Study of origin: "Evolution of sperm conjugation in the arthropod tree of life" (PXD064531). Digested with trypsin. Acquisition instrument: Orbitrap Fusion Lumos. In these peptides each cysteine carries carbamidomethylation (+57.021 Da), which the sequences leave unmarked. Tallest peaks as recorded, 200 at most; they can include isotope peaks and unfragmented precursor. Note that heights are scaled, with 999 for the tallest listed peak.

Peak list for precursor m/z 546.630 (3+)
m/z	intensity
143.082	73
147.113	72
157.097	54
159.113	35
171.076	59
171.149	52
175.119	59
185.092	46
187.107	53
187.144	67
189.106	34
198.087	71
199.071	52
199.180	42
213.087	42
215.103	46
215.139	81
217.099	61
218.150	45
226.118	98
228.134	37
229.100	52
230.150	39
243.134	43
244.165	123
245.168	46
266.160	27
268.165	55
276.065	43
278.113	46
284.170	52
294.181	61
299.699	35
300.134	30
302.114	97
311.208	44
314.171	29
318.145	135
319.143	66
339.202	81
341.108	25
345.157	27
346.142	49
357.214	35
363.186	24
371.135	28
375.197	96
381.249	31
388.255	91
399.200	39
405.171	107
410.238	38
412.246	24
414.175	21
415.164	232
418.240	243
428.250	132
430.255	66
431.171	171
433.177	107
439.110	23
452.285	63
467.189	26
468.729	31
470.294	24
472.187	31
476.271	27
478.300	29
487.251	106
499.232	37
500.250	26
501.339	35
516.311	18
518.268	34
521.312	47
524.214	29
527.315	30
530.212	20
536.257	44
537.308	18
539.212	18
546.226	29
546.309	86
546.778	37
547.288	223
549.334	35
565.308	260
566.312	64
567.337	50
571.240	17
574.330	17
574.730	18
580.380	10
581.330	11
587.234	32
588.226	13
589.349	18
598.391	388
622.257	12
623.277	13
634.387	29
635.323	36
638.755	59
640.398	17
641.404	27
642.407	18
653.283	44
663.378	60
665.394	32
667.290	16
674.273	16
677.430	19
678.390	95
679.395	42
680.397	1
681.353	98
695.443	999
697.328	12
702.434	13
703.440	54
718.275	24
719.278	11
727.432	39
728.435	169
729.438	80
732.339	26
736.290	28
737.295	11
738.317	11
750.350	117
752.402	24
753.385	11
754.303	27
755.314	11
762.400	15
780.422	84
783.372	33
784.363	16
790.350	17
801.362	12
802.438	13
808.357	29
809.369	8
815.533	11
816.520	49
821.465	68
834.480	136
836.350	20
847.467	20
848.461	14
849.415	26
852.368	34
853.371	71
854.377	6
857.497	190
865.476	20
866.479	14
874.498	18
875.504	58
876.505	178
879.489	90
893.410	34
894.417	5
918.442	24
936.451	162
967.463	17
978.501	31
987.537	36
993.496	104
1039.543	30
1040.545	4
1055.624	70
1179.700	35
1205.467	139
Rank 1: AATLLEDNDPPIGLAK - 0.99
Elemental formula: C72H120N18O25
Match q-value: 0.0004
Measured neutral mass: 1636.868 Da
Order not shown by the fragments: T3-L4, D7-D9, G13-L14
Annotated peaks: 695.443 = y7 | 598.391 = y6 | 226.118 = b3-18 | 388.255 = y4 | 339.202 = b4-18 | 143.082 = b2 | 147.113 = y1 | 452.285 = b5-18 | 268.165 = internal-PIG | 218.150 = y2 | 501.339 = y5 | 357.214 = b4 | 299.699 = y6^2+ | 381.249 = internal-PIGL | 1039.543 = y10 | 478.300 = internal-PPIGL | 470.294 = b5 | 581.330 = b6-18 | 1040.545 = y10 iso1